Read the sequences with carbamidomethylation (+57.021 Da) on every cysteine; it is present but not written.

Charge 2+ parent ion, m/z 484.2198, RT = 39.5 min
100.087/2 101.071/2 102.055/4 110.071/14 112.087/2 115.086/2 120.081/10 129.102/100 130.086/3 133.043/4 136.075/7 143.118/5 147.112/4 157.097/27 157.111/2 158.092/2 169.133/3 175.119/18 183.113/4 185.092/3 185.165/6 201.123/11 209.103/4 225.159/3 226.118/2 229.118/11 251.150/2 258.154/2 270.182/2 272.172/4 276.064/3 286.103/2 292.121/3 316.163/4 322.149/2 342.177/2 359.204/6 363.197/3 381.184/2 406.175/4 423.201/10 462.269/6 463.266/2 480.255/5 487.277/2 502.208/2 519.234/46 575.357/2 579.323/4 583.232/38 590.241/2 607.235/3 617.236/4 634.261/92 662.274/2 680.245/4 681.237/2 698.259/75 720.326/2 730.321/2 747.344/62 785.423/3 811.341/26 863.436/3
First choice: GVIDCTM[Oxidation]R
Certainty: 99%
PTMs: oxidation on M7 | Backbone bonds with an ion: 5 of 7 | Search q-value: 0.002 | Precursor neutral mass: 966.425 Da
What each peak is:
100.087/2(none) 101.071/2(none) 102.055/4(none) 110.071/14(none) 112.087/2(R-NH3 immonium) 115.086/2(none) 120.081/10(none) 129.102/100(a2) 130.086/3(none) 133.043/4(C(cam) immonium) 136.075/7(none) 143.118/5(none) 147.112/4(none) 157.097/27(b2) 157.111/2(none) 158.092/2(y1-NH3) 169.133/3(none) 175.119/18(y1) 183.113/4(none) 185.092/3(none) 185.165/6(none) 201.123/11(int ID-CO) 209.103/4(none) 225.159/3(none) 226.118/2(none) 229.118/11(int ID) 251.150/2(none) 258.154/2(y2-CH4SO) 270.182/2(b3) 272.172/4(none) 276.064/3(int DC) 286.103/2(none) 292.121/3(y4^2) 316.163/4(none) 322.149/2(none) 342.177/2(none) 359.204/6(y3-CH4SO) 363.197/3(none) 381.184/2(none) 406.175/4(y6^2) 423.201/10(y3) 462.269/6(none) 463.266/2(none) 480.255/5(none) 487.277/2(none) 502.208/2(none) 519.234/46(y4-CH4SO) 575.357/2(none) 579.323/4(none) 583.232/38(y4) 590.241/2(none) 607.235/3(none) 617.236/4(none) 634.261/92(y5-CH4SO) 662.274/2(none) 680.245/4(y5-H2O) 681.237/2(y5-NH3) 698.259/75(y5) 720.326/2(none) 730.321/2(none) 747.344/62(y6-CH4SO) 785.423/3(none) 811.341/26(y6) 863.436/3(none)

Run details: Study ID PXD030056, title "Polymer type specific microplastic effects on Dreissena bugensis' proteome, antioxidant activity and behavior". Organism of origin: Dreissena rostriformis bugensis. Experimental condition: material: digestive gland. Digestion protease: trypsin. These spectra were measured on Q Exactive HF-X.